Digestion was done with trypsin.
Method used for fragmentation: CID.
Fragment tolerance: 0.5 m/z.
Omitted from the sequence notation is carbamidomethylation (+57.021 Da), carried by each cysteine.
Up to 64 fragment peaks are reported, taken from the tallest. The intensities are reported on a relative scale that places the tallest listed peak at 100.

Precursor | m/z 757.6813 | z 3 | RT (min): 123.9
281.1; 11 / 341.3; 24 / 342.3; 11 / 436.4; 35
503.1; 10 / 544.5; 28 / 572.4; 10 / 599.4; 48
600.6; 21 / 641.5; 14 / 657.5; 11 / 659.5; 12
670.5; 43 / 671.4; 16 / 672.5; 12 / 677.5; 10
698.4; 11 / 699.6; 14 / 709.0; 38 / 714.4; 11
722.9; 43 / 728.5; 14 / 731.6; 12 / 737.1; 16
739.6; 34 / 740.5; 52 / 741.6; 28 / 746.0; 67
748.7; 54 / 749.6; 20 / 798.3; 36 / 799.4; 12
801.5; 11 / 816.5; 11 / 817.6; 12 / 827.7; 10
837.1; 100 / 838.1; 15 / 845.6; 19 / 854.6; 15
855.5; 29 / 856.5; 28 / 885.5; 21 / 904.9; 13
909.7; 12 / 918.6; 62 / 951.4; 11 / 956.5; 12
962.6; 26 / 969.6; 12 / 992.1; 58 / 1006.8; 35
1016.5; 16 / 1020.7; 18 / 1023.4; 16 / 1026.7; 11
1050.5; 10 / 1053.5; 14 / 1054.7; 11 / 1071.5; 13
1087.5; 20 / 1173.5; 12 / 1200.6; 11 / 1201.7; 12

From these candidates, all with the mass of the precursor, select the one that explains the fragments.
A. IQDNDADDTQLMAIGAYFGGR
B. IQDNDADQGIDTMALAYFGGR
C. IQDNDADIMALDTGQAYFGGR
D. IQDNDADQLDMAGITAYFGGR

The answer is C, IQDNDADIMALDTGQAYFGGR. Totals of matched b and y ions: 4 for A, 6 for B, 12 for C and 5 for D.

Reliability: high, 99%
Fragment ions:
y4+: 436.4
y5+ +Y: 599.4
y6+ +A: 670.5
y7+ +Q: 798.3
y8+ +G: 855.5
y9+ +T: 956.5
y10+ +D: 1071.5
b6+: 657.5
b8+ +DI: 885.5
b9+ +M: 1016.5
b10+ +A: 1087.5
b10++: 544.5
b11+ +L: 1200.6
b13++ +DT: 709.0
b15++ +GQ: 801.5
b16++ +A: 837.1
b17++ +Y: 918.6
b18++ +F: 992.1
b19++ +G: 1020.7
b14-H2O++: 728.5
b17-H2O++: 909.7
y6+ isotope: 671.4
y7+ isotope: 799.4